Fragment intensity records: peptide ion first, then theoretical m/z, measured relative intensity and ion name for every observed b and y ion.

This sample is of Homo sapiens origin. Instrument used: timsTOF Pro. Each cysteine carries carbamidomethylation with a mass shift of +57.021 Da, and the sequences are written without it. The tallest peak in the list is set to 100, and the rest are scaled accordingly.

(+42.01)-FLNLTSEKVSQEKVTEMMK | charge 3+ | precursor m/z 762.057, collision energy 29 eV
498.249 -> 29 y8 2+
537.795 -> 22 b9 2+
581.311 -> 4 b10 2+
605.794 -> 100 y10 2+
631.345 -> 26 b5
645.340 -> 15 b11 2+
655.328 -> 16 y11 2+
823.443 -> 43 b14 2+
877.937 -> 26 y15 2+
938.489 -> 32 b16 2+
995.490 -> 29 y8
1069.529 -> 21 b18 2+
1074.583 -> 32 b9
1210.581 -> 29 y10
1289.674 -> 16 b11

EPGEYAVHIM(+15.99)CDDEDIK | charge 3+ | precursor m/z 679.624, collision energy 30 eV
260.197 -> 28 y2
447.679 -> 32 y7 2+
504.266 -> 39 y4
572.261 -> 37 b10 2+
619.293 -> 22 y5
646.268 -> 41 y10 2+
695.802 -> 19 y11 2+
731.321 -> 68 y12 2+
734.320 -> 12 y6
767.303 -> 49 b13 2+
812.853 -> 100 y13 2+
877.374 -> 28 y14 2+
883.394 -> 21 b8
894.351 -> 17 y7
905.885 -> 53 y15 2+
1041.386 -> 15 y8
1154.470 -> 7 y9
1291.529 -> 21 y10

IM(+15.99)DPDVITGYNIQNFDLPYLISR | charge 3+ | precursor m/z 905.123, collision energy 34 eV
262.151 -> 92 y2
376.154 -> 19 b3
431.263 -> 100 y7 2+
562.311 -> 83 y9 2+
651.382 -> 80 y5
687.302 -> 55 b6
748.435 -> 79 y6
800.386 -> 59 b7
901.434 -> 61 b8
906.968 -> 96 y15 2+
958.455 -> 9 b9
1014.033 -> 87 y17 2+
1121.518 -> 47 b10
1123.615 -> 17 y9
1235.561 -> 52 b11
1237.658 -> 9 y10

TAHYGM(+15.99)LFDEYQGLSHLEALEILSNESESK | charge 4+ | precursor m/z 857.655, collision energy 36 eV
310.151 -> 15 b3
395.681 -> 51 b7 2+
447.214 -> 66 y8 2+
450.219 -> 65 y4
526.729 -> 51 b9 2+
530.236 -> 47 b5
568.278 -> 58 y10 2+
579.262 -> 48 y5
591.250 -> 63 b10 2+
672.782 -> 53 b11 2+
677.271 -> 41 b6
693.305 -> 17 y6
736.811 -> 59 b12 2+
765.322 -> 39 b13 2+
780.337 -> 100 y7
790.355 -> 52 b7
893.421 -> 79 y8
937.424 -> 15 b8
978.500 -> 28 y18 2+
1006.505 -> 59 y9
1052.451 -> 44 b9
1054.973 -> 40 b18 2+
1090.491 -> 45 b19 2+
1124.061 -> 73 y20 2+
1135.548 -> 42 y10
1147.033 -> 40 b20 2+
1211.555 -> 63 b21 2+
1248.632 -> 34 y11
1319.630 -> 61 y23 2+
1344.557 -> 24 b11

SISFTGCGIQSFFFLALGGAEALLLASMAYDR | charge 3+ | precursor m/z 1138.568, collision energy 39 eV
407.182 -> 35 y7 2+
1051.488 -> 7 b10
1138.520 -> 100 b11
1138.593 -> 30 y21 2+

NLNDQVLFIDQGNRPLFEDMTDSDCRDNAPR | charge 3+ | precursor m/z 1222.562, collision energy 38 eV
444.709 -> 100 y7 2+
457.252 -> 70 y4
545.738 -> 73 y9 2+
684.331 -> 38 b6
888.410 -> 30 y7

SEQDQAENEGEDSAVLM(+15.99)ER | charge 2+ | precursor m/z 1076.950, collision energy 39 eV
304.162 -> 62 y2
345.140 -> 58 b3
451.197 -> 69 y3
460.167 -> 45 b4
564.281 -> 100 y4
588.226 -> 20 b5
659.263 -> 58 b6
663.349 -> 85 y5
734.387 -> 15 y6
788.306 -> 34 b7
821.419 -> 21 y7
902.349 -> 25 b8
936.445 -> 27 y8
1031.391 -> 47 b9
1065.488 -> 40 y9
1088.413 -> 21 b10
1122.510 -> 24 y10
1217.455 -> 25 b11
1251.552 -> 53 y11
1490.551 -> 18 b14
1565.675 -> 10 y14
1702.704 -> 29 b16